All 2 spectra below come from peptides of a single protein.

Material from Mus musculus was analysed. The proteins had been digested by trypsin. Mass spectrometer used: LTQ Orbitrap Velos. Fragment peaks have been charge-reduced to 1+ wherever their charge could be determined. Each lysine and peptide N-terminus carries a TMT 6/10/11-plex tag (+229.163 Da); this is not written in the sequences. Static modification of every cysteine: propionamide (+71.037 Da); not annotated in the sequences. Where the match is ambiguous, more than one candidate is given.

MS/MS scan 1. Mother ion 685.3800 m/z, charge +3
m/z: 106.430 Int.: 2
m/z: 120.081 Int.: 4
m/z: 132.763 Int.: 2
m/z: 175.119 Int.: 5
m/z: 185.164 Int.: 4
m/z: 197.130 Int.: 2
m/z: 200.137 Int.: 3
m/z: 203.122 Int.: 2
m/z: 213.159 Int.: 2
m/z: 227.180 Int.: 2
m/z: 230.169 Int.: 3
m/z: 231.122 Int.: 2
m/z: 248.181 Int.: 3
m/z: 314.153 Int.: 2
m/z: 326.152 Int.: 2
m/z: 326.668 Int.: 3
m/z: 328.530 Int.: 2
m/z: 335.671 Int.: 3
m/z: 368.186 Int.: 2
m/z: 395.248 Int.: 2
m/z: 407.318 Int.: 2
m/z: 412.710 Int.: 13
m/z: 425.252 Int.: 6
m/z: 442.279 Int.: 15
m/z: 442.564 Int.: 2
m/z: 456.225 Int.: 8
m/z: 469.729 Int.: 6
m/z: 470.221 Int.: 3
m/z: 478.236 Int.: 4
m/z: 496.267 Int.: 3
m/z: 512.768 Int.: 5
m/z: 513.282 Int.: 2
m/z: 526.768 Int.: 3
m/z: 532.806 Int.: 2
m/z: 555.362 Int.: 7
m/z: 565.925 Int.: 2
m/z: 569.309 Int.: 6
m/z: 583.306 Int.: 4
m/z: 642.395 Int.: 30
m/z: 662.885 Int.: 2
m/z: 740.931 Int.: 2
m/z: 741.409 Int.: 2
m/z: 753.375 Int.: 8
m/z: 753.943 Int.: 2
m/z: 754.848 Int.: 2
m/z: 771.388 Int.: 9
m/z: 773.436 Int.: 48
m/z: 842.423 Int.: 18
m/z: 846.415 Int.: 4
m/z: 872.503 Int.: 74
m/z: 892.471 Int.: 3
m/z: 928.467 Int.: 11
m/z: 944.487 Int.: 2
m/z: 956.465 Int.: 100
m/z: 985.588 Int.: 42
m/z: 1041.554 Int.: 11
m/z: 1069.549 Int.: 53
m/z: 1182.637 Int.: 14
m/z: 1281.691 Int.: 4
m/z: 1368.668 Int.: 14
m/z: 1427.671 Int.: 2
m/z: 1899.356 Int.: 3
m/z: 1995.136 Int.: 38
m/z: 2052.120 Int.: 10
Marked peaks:
m/z 956.465: b7
m/z 872.503: y8
m/z 1069.549: b8
m/z 773.436: y7
m/z 985.588: y9
m/z 642.395: y6
m/z 842.423: b6
m/z 442.279: y4
m/z 1182.637: b9
m/z 412.710: b6-18(2+)
m/z 928.467: a7
m/z 1041.554: a8
m/z 771.388: b5
m/z 753.375: b5-18
m/z 555.362: y5
m/z 469.729: b7-18(2+)
m/z 425.252: y4-17
m/z 175.119: y1
m/z 185.164: internal IV-28
m/z 583.306: b3
m/z 1281.691: b10
m/z 335.671: b4(2+)
m/z 230.169: tag ion
m/z 496.267: b2
m/z 526.768: b8-17(2+)
m/z 326.668: b4-18(2+)
m/z 470.221: b7-17(2+)
m/z 197.130: internal PV
m/z 213.159: internal IV
Assignment: EHSSTANIIVMSLPVAR (prob. 99%)

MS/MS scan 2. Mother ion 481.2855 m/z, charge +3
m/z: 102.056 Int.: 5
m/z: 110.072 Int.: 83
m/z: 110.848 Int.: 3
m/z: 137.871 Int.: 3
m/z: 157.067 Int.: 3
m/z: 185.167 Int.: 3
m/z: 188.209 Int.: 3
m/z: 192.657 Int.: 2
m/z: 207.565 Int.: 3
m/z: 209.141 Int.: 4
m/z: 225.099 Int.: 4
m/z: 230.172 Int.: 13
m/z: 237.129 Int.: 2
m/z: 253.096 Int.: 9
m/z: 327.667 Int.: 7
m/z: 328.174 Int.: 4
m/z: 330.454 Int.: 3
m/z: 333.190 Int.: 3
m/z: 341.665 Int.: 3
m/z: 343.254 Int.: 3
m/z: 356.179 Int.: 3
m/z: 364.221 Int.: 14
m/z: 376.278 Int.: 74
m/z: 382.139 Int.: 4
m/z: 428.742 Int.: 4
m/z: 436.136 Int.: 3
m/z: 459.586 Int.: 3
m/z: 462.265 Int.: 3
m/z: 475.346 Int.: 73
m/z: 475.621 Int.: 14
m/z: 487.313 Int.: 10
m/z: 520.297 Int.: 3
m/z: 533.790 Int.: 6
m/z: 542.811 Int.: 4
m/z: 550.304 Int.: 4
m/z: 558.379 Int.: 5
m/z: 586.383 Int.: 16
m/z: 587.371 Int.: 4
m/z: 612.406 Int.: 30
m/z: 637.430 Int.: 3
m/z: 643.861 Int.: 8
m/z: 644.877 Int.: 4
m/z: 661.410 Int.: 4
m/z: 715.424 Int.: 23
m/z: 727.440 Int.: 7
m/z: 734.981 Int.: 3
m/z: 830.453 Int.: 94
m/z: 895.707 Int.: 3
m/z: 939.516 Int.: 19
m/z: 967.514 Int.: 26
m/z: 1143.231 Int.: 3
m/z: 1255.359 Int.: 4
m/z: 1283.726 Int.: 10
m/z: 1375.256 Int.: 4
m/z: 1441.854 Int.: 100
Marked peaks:
m/z 1441.854: precursor
m/z 830.453: b6
m/z 110.072: H immonium
m/z 376.278: y1
m/z 475.346: y2
m/z 612.406: y3
m/z 967.514: b7
m/z 715.424: b5
m/z 939.516: a7
m/z 586.383: b4
m/z 364.221: y4(2+)
m/z 475.621: precursor-17(3+)
m/z 230.172: tag ion
m/z 487.313: b3
m/z 253.096: internal DH
m/z 727.440: y4
m/z 533.790: b8(2+)
m/z 102.056: E immonium
m/z 550.304: y8(2+)
m/z 428.742: y5(2+)
m/z 382.139: internal EDH
m/z 225.099: internal DH-28
m/z 343.254: b1
Assignment: LSGVEDHVK (prob. 99%)

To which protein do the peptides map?
Solute carrier family 12 member 2 (Slc12a2, P55012).

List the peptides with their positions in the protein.
LSGVEDHVK (770-778), EHSSTANIIVMSLPVAR (1151-1167).

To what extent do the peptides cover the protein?
Out of 1205 residues, 26; that is 2%.